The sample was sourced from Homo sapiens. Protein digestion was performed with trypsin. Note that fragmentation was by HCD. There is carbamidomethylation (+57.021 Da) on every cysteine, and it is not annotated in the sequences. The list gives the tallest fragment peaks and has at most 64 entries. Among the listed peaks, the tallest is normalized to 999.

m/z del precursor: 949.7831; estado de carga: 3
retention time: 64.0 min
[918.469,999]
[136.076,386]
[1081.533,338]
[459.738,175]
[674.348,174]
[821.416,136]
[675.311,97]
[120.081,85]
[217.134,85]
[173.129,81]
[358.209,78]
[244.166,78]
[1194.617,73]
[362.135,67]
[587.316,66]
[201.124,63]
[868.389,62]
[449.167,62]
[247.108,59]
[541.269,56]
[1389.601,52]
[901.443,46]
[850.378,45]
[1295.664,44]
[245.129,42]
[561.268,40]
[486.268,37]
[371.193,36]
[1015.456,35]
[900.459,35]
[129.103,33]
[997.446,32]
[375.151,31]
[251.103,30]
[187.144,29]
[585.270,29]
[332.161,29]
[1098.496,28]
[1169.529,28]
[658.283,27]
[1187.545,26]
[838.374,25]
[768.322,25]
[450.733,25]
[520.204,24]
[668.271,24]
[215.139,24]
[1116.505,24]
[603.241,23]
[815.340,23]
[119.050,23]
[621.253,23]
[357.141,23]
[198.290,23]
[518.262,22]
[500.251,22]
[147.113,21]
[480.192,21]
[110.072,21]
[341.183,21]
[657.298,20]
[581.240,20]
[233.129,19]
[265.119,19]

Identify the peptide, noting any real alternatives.
* SLSTFM[Oxidation]NAFTASDYTLYPFSTQNPK (prob. 99%)

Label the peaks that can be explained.
918.469 y8
136.076 imm Y
1081.533 y9
459.738 y8(2+)
674.348 y6
821.416 y7
675.311 int. PFSTQN
120.081 imm F
217.134 int. PF-CO
173.129 a2
358.209 y3
244.166 y2
1194.617 y10
587.316 y5
201.124 b2
868.389 b8
247.108 int. YT-H2O
541.269 y9(2+)
1389.601 b13
901.443 y8-NH3
850.378 b8-H2O
1295.664 y11
245.129 int. PF
561.268 int. PFSTQ
486.268 y4
371.193 b4-H2O
1015.456 b9
900.459 y8-H2O
129.103 y1-H2O
997.446 b9-H2O
375.151 int. TASD
187.144 int. TL-CO
332.161 int. PFS
1098.496 b10-H2O
1169.529 b11-H2O
1187.545 b11
450.733 y8-H2O(2+)
215.139 int. TL
1116.505 b10
518.262 b5-H2O
147.113 y1
480.192 int. FM[Oxidation]NA
341.183 y3-NH3
265.119 int. YT

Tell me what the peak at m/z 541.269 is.
Identity of m/z 541.269: y9(2+) - the last 9 residues (YPFSTQNPK), charge 2+.

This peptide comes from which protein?
Presequence protease, mitochondrial (PITRM1, Q5JRX3), residues 130 to 154.

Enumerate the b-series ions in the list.
b2, b8, b9, b10, b11 and b13.